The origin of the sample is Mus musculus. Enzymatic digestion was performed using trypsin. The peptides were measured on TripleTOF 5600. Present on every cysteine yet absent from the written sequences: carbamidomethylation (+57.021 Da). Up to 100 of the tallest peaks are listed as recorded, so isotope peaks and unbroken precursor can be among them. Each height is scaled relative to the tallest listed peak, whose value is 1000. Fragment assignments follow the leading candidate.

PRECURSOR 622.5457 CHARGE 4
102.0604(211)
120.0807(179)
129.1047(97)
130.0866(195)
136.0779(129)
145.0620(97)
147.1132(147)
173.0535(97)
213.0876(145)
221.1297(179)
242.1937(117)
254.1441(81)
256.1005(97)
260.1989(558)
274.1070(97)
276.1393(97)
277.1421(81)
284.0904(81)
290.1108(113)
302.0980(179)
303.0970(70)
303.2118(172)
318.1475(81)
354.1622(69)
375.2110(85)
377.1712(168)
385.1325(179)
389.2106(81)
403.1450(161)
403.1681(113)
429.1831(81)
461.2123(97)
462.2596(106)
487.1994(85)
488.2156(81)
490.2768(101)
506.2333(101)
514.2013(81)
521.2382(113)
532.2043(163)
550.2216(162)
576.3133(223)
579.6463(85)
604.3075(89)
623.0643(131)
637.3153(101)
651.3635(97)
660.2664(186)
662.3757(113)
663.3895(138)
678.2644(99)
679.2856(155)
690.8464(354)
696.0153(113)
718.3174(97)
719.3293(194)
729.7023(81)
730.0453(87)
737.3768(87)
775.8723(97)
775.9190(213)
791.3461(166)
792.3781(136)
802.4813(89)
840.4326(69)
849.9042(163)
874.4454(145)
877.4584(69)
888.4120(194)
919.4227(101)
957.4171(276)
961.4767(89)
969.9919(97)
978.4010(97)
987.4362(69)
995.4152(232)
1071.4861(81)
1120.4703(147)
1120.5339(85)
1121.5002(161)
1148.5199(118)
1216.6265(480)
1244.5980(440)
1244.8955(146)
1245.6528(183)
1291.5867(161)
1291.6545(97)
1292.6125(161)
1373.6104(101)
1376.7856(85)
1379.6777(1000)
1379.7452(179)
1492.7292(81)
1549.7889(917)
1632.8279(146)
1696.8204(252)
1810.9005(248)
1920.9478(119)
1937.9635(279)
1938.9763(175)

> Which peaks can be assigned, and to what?
1379.6777 y12, 1549.7889 y14, 260.1989 y2, 1216.6265 y11, 1937.9635 y17, 1696.8204 y15, 995.4152 b9, 130.0866 y1-NH3, 660.2664 b6-H2O, 120.0807 imm(F), 302.0980 b3, 385.1325 b4-H2O, 1938.9763 y17 13C, 791.3461 b7, 532.2043 b5-H2O, 550.2216 b5, 403.1450 b4, 147.1132 y1, 1632.8279 y15-CH4SO, 213.0876 PD internal, 874.4454 y8, 136.0779 imm(Y), 1920.9478 y17-NH3, 662.3757 y6, 462.2596 y4, 490.2768 LYGR internal, 506.2333 YGRE internal, 678.2644 b6, 274.1070 a3, 978.4010 b9-NH3, 145.0620 a2, 173.0535 b2, 389.2106 y7²⁺, 284.0904 b3-H2O, 318.1475 LM(+15.99)G internal

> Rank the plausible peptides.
{"DGETFQLM(+15.99)GLYGREPDLSSDIK": 0.99}

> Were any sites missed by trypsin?
1 in total, after R13.

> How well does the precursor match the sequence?
A theoretical m/z of 622.5482 puts the error at -3.9 ppm.

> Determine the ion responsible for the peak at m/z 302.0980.
m/z 302.0980: b3, the first 3 residues (DGE), charge 1+.